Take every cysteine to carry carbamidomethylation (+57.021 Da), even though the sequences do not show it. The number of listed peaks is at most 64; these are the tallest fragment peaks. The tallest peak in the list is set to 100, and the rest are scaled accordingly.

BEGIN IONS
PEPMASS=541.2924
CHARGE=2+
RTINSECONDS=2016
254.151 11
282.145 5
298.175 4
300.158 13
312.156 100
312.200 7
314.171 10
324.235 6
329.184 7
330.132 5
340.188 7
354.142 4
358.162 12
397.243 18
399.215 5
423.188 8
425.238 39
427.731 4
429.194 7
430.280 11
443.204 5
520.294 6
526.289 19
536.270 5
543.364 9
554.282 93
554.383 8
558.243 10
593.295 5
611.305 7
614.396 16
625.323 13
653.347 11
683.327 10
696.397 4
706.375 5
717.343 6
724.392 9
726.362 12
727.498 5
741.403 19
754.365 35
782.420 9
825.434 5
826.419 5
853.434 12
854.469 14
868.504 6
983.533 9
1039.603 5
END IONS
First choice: EAVPVDLEPL
Match confidence: more likely than not, 75%
Precursor neutral mass: 1080.570 Da
Interpreted peaks: b3-H2O at 282.145 | b3 at 300.158 | y3-H2O at 340.188 | b6-H2O at 593.295 | b6 at 611.305 | a7 at 696.397 | b7-H2O at 706.375 | b7 at 724.392 | a8 at 825.434 | b8 at 853.434

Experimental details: The sample originates from Myxococcus xanthus DK 1622. Sample details: strain: DK1622 background; material: cells. Enzyme used for proteolysis: trypsin. Fragmentation by HCD; spectra measured on Orbitrap Exploris 480.